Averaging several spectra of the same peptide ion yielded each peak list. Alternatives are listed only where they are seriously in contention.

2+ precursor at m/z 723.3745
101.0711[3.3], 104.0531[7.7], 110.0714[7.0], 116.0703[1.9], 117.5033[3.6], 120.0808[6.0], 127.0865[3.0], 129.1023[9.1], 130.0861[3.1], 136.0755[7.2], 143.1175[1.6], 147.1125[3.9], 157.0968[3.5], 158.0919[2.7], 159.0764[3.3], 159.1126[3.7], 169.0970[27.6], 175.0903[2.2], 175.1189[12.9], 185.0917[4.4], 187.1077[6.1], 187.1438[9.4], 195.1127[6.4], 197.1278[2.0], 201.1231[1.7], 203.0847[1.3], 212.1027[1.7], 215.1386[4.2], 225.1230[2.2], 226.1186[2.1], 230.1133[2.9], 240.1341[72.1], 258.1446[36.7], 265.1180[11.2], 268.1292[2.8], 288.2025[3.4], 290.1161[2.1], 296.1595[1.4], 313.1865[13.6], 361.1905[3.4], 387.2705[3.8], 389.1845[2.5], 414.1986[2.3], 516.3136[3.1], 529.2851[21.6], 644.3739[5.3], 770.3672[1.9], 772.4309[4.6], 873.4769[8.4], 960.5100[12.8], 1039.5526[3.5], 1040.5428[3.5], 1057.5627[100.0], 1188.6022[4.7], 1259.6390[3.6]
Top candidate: VSAMPSTQQEVLR (0.99)
Modifications: none; Monoisotopic mass: 1444.7344 Da; Matched intensity: 78%; Source protein: Tyrosine-protein kinase etk (etk, P38134); Order taken from the database: V1-S2
Annotation:
y9	1057.5627
b3-18	240.1341
b3	258.1446
b2-18	169.0970
y9^2	529.2851
y1	175.1189
y8	960.5100
y7	873.4769
imm(M)	104.0531
b2	187.1077
y5	644.3739
y10	1188.6022
y6	772.4309
int(PS)	185.0917
y3	387.2705
a2	159.1126
y11	1259.6390
y9-17	1040.5428
y9-18	1039.5526
int(PS-28)	157.0968
y2	288.2025
a4	361.1905
imm(Q)	101.0711
int(SA)	159.0764
y4	516.3136
int(TQ)	230.1133
y1-17	158.0919
b4	389.1845
int(PSTQ)	414.1986
int(AM-28)	175.0903
int(SAM)	290.1161
int(TQ-18)	212.1027
int(AM)	203.0847

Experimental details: Species sampled: Escherichia coli. Fragment ions were generated by HCD.